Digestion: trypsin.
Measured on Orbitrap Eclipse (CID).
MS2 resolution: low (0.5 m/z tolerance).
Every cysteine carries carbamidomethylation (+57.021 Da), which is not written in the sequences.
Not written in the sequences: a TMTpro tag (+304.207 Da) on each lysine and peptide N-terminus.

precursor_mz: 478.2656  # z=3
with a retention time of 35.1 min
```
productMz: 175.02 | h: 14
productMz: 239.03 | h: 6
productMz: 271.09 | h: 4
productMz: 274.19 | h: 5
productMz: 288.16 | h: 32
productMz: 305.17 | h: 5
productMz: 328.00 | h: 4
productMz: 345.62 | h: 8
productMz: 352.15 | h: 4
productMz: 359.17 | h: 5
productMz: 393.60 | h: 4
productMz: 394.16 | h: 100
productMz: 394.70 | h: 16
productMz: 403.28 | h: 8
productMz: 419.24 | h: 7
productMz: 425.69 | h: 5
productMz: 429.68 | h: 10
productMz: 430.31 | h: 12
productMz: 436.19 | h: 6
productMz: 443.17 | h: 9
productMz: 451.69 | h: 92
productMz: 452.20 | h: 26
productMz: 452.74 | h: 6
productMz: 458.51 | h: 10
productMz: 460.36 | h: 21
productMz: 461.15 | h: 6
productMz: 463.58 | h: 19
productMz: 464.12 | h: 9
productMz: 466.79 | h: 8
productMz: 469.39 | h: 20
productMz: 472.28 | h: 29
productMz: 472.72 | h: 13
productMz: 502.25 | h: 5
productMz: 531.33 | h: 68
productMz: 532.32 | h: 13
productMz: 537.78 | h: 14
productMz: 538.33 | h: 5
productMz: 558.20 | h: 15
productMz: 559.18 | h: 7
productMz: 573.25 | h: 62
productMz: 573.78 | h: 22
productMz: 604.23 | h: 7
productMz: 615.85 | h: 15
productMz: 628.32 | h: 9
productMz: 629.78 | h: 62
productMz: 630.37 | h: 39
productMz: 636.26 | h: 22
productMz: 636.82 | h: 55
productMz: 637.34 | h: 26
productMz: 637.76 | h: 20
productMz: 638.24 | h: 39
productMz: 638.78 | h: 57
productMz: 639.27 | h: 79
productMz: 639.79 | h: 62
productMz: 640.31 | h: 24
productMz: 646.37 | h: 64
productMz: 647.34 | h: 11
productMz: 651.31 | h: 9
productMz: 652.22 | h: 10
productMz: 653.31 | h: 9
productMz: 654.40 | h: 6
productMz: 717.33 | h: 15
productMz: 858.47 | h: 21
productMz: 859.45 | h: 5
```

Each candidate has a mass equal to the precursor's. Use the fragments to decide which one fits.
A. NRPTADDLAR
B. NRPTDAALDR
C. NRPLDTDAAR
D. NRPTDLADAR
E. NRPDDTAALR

NRPDDTAALR, candidate E.

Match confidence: 99%
Annotated peaks:
y1: 175.02
y2-NH3: 271.09
y2: 288.16
y3: 359.17
b4^2: 394.16
b1: 419.24
y8^2: 429.68
y4: 430.31
b5^2: 451.69
parent-H2O^3: 472.28
b6^2: 502.25
y5: 531.33
y5 M+1: 532.32
b7^2: 537.78
b8^2: 573.25
b9^2: 629.78
y6: 646.37
y6 M+1: 647.34
y8: 858.47
y8 M+1: 859.45